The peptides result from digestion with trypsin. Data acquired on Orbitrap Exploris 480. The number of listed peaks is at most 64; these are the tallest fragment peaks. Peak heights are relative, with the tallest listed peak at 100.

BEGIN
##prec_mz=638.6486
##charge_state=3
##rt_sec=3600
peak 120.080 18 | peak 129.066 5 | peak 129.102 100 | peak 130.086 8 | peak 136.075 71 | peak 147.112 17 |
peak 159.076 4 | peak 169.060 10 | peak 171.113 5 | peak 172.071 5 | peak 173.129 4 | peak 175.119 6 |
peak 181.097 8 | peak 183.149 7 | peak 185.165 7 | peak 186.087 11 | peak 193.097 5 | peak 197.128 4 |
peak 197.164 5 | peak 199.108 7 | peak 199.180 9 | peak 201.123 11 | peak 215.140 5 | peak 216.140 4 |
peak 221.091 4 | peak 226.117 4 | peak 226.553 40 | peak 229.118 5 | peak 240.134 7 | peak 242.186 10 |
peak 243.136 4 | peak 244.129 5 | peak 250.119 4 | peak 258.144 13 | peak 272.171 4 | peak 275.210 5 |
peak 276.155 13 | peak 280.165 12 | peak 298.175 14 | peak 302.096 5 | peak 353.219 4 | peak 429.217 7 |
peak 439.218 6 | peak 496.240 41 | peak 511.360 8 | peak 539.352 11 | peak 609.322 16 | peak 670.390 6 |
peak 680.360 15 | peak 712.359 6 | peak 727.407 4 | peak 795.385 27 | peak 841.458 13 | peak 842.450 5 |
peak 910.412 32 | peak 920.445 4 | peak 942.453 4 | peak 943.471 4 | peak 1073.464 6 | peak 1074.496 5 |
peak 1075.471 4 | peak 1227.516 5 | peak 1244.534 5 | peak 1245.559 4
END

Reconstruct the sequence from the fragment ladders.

The precursor sits at m/z 638.6486 with charge 3+, so the neutral mass is 1912.924 Da.

y series, C-terminal residue first, counted from water plus a proton (19.018):
y1 147.112: +128.094 = K
y2 276.155: +129.043 = E
y3 439.218: +163.063 = Y
y4 496.240: +57.022 = G
y5 609.322: +113.082 = L/I
y6 680.360: +71.038 = A
y7 795.385: +115.025 = D
y8 910.412: +115.027 = D
y9 1073.464: +163.052 = Y
y11 1244.534: +171.070 = maybe G + N; order not shown
Interval from the last y ion to the full peptide (MH+): 669.40 = a stretch that the mass alone does not identify

b-ion series, N-terminus onward, starting at 1.007 (a proton):
b2 242.186: +241.179 = maybe K + L/I; order not shown
b(n) 539.352: +297.166 = a stretch that the mass alone does not identify
b(n) 670.390: +131.038 = M
b(n) 727.407: +57.017 = G
b(n) 841.458: +114.051 = N

Partial sequence: (241.179 Da)(297.166 Da)MGNYDDALGYEK. Any L could be I.

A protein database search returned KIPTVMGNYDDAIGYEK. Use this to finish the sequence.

241.179 = KI (calculated 241.179)
297.166 = PTV (calculated 297.169)
Peptide mass: 1912.924 Da (calculated).

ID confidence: confident, 99%
Assigned peaks: {"y1": 147.112, "y2": 276.155, "y3": 439.218, "y4": 496.240, "y5": 609.322, "y6": 680.360, "y7": 795.385, "y8": 910.412, "y9": 1073.464, "y11": 1244.534, "b2": 242.186, "b5": 539.352, "b6": 670.390, "b7": 727.407, "b8": 841.458, "y1-H2O": 129.102, "y1-NH3": 130.086, "y2-H2O": 258.144, "y11-NH3": 1227.516, "a5": 511.360, "int(IG)": 171.113, "int(GN)": 172.071, "int(TV-CO)": 173.129, "int(PT-H2O)": 181.097, "int(GY-CO)": 193.097, "int(PT)": 199.108, "int(TV)": 201.123, "int(GY)": 221.091, "int(PTV-H2O)": 280.165, "int(PTV)": 298.175, "int(DDA)": 302.096, "int(PTVM)": 429.217, "imm Y": 136.075}